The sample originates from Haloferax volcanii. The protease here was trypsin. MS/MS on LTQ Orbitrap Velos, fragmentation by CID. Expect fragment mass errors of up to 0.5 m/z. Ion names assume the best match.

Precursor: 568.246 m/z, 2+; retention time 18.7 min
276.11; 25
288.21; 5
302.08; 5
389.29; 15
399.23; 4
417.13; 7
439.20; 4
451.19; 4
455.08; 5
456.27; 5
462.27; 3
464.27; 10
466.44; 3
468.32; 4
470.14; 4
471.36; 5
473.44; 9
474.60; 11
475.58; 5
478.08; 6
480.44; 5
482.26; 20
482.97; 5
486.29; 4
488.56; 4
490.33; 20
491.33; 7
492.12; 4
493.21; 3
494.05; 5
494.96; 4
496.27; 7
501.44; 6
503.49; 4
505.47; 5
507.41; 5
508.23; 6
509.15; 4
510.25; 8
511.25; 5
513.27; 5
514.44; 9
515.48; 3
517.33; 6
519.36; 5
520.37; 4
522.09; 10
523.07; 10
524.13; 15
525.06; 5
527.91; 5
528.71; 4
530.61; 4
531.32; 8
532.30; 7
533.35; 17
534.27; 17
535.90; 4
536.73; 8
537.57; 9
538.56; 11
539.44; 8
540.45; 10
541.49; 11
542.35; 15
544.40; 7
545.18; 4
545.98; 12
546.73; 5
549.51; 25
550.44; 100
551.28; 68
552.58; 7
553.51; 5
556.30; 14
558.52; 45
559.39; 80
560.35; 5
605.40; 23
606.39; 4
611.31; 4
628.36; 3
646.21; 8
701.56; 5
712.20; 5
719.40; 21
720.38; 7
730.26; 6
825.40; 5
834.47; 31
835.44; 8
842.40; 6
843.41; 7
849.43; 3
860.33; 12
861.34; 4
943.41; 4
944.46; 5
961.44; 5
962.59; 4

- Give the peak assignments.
  * 276.11 = y2
* 389.29 = y3
* 490.33 = y4
* 605.40 = y5
* 719.40 = y6
* 834.47 = y7
* 482.26 = y8^2+
* 302.08 = b3
* 417.13 = b4
* 646.21 = b6
* 860.33 = b8
* 961.44 = b9
* 399.23 = b4-H2O
* 513.27 = b5-H2O
* 730.26 = b7-NH3
* 842.40 = b8-H2O
* 943.41 = b9-H2O
* 559.39 = parent-H2O^2+
* 491.33 = y4 isotope
* 606.39 = y5 isotope
* 720.38 = y6 isotope
* 835.44 = y7 isotope
* 861.34 = b8 isotope

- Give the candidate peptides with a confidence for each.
  GDEDNDTLTR (0.99)

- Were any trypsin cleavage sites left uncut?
  Missed sites: 0.